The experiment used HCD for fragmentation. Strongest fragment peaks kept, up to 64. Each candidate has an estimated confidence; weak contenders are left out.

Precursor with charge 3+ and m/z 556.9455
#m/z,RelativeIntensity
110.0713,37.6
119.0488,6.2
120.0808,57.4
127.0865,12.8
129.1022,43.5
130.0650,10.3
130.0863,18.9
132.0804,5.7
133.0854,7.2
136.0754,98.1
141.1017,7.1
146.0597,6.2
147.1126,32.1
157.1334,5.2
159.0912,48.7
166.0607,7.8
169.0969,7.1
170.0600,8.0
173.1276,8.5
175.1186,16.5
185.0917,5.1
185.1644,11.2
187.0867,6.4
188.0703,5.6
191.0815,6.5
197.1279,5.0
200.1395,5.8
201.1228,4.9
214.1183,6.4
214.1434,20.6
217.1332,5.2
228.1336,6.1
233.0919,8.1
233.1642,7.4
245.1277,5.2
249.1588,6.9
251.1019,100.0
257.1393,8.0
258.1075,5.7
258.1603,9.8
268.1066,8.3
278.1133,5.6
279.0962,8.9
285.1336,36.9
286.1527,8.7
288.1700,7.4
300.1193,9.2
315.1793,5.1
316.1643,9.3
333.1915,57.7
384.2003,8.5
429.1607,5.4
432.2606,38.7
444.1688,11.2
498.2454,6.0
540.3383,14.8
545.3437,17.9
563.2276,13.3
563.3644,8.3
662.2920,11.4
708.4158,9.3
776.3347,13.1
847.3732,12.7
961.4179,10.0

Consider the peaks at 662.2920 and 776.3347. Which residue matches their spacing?
Observed difference: 114.0427. Matching residue: asparagine (N). Residue mass: 114.0429.

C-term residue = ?
Lysine [K].

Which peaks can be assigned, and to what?
147.1126 y1 | 333.1915 y2 | 432.2606 y3 | 545.3437 y4 | 279.0962 b2 | 563.2276 b4 | 662.2920 b5 | 776.3347 b6 | 847.3732 b7 | 961.4179 b8 | 129.1022 y1-H2O | 130.0863 y1-NH3 | 315.1793 y2-H2O | 316.1643 y2-NH3 | 251.1019 a2 | 214.1183 VN internal | 257.1393 FH-CO internal | 258.1603 VW-CO internal | 278.1133 NY internal | 285.1336 FH internal | 286.1527 VW internal | 384.2003 FHV internal | 498.2454 FHVN internal | 110.0713 Imm-H | 120.0808 Imm-F | 136.0754 Imm-Y | 159.0912 Imm-W

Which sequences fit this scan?
1. DYFHVNANYIVWK, very strong, 99%